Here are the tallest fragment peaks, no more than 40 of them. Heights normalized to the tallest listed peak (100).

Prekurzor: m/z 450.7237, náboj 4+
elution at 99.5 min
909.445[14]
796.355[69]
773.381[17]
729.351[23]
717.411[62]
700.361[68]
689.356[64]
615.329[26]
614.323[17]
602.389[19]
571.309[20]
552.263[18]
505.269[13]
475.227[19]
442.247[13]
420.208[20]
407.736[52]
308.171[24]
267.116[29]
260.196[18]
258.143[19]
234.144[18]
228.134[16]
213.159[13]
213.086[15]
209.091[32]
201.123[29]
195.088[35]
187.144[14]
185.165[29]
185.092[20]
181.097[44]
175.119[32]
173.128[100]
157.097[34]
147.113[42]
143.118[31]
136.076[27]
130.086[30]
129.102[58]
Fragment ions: y1 +K = 147.113; y7 = 796.355; y8 +L = 909.445; y10++ +GH = 552.263; y1-H2O = 129.102; y1-NH3 = 130.086; y14-NH3++ = 729.351; b2-H2O = 209.091
Shortlist:
1. EPVGNSIGHLPAHDNDK 0.90
Elemental formula: C76H118N24O27; Precursor error: +3.3 ppm; Explained intensity: 23%; Bonds covered: 4 of 16; Protein match: Cadherin-17 precursor (cdh17, A0AB13A8W0); Taxon: Danio rerio; Measured neutral mass: 1798.866 Da; Order taken from the database: E1-I7, G8-H9, P11-D16

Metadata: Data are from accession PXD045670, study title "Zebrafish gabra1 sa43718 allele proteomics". Taxonomy: Danio rerio. Conditions of this sample: material: whole brain homogenate. Protease used: trypsin. Instrument: Q Exactive.